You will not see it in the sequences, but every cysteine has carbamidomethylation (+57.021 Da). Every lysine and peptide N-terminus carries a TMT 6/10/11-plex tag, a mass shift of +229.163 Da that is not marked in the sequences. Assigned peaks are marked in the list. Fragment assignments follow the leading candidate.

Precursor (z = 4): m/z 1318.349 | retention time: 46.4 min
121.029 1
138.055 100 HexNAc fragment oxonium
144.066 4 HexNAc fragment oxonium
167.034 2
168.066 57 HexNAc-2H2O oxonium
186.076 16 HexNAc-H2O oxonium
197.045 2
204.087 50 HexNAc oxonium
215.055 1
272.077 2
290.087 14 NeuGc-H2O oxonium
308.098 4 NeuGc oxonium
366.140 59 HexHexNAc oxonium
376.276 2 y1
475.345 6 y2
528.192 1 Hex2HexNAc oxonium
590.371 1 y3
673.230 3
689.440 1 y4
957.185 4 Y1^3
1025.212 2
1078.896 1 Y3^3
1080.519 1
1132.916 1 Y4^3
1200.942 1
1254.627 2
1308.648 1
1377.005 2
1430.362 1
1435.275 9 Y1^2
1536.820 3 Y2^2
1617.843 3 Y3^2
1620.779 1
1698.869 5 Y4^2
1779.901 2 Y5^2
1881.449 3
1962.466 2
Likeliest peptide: IN[Glycan:HexNAc5Hex6NeuGc2]VSYTGERPSSNMVIVDVK at M+2
Probability: 90%
Theoretical neutral mass: 5267.3460 Da
Share of listed intensity explained: 93%
Taxon: Mus musculus
Precursor neutral mass: 5269.367 Da (M+2 peak)

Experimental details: The sample derives from Mus musculus. Sample conditions: strain: NOD; fraction: HiRIEF fraction 01. The peptides come from proteins digested with trypsin. Instrument = Q Exactive HF; fragmentation = HCD.